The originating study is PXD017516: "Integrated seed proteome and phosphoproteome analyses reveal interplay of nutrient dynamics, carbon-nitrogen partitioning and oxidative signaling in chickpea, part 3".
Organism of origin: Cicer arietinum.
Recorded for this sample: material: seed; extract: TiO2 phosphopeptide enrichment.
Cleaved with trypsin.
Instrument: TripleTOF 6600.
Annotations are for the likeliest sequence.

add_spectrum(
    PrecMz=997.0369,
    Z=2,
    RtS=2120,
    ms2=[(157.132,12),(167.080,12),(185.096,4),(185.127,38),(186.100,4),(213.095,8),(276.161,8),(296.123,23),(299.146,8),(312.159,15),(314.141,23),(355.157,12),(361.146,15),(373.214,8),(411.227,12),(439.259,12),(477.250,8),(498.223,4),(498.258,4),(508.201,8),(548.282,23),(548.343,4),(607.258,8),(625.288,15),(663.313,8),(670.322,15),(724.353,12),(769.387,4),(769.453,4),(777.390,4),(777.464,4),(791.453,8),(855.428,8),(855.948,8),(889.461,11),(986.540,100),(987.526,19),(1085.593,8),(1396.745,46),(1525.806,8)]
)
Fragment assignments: y4 at 477.250, y5 at 548.282, y6 at 663.313, y9 at 986.540, y10 at 1085.593, y13 at 1396.745, y14 at 1525.806, y16^2 at 855.428, b2 at 185.127, a2 at 157.132, internal PLIDAC(+57.02) at 670.322
Suggested sequence: AIVPSEPDVVPLIDAC(+57.02)VAK (99%)
PTMs: carbamidomethylation on C16; Theoretical neutral mass: 1992.0602 Da; Precursor error: -0.5 ppm; Explained intensity: 50%; Organism: Cicer arietinum; Neutral mass: 1992.059 Da; Residues whose order the peaks leave open: A1-I2, P4-S5, P7-V9, P11-I13, C16-K19